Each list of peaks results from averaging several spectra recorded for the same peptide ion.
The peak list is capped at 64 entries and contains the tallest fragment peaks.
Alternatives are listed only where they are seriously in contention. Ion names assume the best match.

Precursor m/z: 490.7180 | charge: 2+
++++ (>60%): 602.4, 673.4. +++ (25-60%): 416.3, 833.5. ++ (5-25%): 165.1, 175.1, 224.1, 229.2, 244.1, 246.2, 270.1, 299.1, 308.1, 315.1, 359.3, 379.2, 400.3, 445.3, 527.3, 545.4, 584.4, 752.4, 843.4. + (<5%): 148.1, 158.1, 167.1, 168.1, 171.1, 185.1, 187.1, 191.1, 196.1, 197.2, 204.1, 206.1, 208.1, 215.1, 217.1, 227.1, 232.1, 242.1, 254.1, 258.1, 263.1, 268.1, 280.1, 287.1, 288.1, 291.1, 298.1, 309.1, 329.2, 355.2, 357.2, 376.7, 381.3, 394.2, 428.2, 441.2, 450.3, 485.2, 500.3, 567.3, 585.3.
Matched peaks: 175.1 -> y1, 246.2 -> y2, 359.3 -> y3, 416.3 -> y4, 545.4 -> y5, 602.4 -> y6, 673.4 -> y7, 833.5 -> y8, 308.1 -> b2, 379.2 -> b3, 158.1 -> y1-NH3, 229.2 -> y2-NH3, 527.3 -> y5-H2O, 584.4 -> y6-H2O, 280.1 -> a2
Top candidate: M(+15.99)C(+57.02)AGEGLAR
Confidence: 99%
PTMs: oxidation on M1 and carbamidomethylation on C2 | Calculated monoisotopic mass: 979.4215 Da | Matched intensity: 64% | Backbone bonds with an ion: 8 of 8 | Protein match: Cytochrome P450 2C6 (Cyp2c6, P05178) | Location: 434-442 | Taxon: Rattus norvegicus | Residues whose order the peaks leave open: none

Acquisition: Organism: Rattus norvegicus. Fragmentation | CID. Fragment masses are of low resolution, good to about 0.5 m/z.